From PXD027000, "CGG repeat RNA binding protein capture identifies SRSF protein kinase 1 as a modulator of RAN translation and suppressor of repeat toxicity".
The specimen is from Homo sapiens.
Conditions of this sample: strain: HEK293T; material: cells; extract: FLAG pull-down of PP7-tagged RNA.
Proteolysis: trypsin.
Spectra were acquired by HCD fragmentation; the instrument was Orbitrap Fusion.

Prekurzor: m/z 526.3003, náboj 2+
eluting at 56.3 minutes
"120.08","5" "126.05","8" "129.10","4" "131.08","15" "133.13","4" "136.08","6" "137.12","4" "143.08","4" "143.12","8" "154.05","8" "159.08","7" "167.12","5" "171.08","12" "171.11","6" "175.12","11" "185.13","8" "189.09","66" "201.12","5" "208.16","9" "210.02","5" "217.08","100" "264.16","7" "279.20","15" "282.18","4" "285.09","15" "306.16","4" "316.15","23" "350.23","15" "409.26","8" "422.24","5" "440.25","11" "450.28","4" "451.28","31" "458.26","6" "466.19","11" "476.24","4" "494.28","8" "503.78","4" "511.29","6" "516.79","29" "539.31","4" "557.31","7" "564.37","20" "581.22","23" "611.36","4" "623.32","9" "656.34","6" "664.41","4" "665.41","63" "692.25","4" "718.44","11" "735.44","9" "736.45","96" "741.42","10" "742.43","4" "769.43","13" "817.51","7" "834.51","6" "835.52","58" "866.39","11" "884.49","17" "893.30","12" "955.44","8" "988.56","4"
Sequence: SEVATLTAAGK[Label:2H(4)] (confident, 99%)
Modifications: a SILAC label on K11
Molecular formula: C44H74[2H]4N12O17
Calculated monoisotopic mass: 1050.5859 Da
Error: +0.1 ppm
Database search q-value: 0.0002
Source protein: ATP synthase F(1) complex subunit gamma, mitochondrial (ATP5F1C, P36542)
Stretches of unproven order: S1-E2, G10-K11
Fragment ions: 208.16 is y2+; 279.20 is y3+; 350.23 is y4+; 451.28 is y5+; 564.37 is y6+; 665.41 is y7+; 736.45 is y8+; 835.52 is y9+; 217.08 is b2+; 316.15 is b3+; 133.13 is y1-H2O+; 718.44 is y8-H2O+; 817.51 is y9-H2O+; 409.26 is y9-H2O++; 189.09 is a2+; 143.08 is internal-AA; 143.12 is internal-VA-CO; 171.11 is internal-VA